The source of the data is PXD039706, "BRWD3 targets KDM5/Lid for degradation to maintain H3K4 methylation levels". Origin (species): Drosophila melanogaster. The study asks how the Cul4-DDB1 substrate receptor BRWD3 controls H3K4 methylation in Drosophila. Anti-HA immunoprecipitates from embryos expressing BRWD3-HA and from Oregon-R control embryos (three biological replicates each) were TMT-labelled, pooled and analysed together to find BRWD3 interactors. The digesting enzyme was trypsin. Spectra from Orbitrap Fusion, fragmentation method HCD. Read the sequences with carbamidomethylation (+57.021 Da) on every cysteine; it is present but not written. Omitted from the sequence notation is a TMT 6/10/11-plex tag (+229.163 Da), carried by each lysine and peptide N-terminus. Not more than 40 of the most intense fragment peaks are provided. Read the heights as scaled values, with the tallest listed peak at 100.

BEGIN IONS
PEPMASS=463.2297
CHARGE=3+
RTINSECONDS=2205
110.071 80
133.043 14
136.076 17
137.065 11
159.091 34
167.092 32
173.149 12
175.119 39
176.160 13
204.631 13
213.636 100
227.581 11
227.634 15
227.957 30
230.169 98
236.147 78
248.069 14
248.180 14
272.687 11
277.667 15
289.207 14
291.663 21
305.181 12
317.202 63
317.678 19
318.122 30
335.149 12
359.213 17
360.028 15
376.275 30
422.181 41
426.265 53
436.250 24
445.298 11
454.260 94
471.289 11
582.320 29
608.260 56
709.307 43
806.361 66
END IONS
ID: SHQPTWSCR (almost certain, 99%)
Chemical formula: C56[13C]4H91N18[15N]O17S | Bonds covered: 8 of 8 | Protein: Protein shuttle craft (stc, P40798) | Neutral mass: 1386.667 Da
Explained peaks: {"230.169": "intact tag", "454.260": "b2+", "110.071": "imm(H)", "806.361": "y6+", "317.202": "b1+", "608.260": "y4+", "426.265": "a2+", "709.307": "y5+", "422.181": "y3+", "175.119": "y1+", "159.091": "imm(W)", "318.122": "y2-NH3+", "582.320": "b3+", "436.250": "b2-H2O+", "291.663": "b3++", "227.634": "b2++", "289.207": "a1+", "248.069": "internal SC", "133.043": "imm(C(cam))", "335.149": "y2+"}